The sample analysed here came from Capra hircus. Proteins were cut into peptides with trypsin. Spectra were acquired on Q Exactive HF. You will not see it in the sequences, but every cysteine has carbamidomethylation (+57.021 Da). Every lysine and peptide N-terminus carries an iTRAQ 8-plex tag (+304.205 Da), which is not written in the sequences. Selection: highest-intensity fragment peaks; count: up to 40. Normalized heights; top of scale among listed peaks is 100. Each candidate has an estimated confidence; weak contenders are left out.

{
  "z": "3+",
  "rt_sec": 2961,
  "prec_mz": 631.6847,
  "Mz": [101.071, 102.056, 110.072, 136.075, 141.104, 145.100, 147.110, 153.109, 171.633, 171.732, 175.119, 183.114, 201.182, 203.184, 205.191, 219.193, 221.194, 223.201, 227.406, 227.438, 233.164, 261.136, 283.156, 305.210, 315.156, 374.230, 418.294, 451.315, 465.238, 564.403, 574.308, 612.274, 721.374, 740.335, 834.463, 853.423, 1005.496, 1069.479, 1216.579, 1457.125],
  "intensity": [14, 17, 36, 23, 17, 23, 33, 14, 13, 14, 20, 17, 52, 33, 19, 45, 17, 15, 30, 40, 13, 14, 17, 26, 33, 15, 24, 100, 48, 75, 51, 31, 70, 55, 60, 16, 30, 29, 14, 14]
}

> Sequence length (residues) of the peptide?
It has 10 residues.

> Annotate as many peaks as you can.
m/z 101.071: immonium Q
m/z 305.210: cleaved tag
m/z 451.315: y1
m/z 465.238: b1
m/z 564.403: y2
m/z 612.274: b2
m/z 740.335: b3
m/z 853.423: b4
m/z 1005.496: b6-CH4SO
m/z 1069.479: b6
m/z 1216.579: b7

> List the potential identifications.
{"CM[Oxidation]QLTDFILK": "99%"}

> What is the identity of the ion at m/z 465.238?
m/z 465.238 corresponds to b1, i.e. the first residue (C), charge 1+.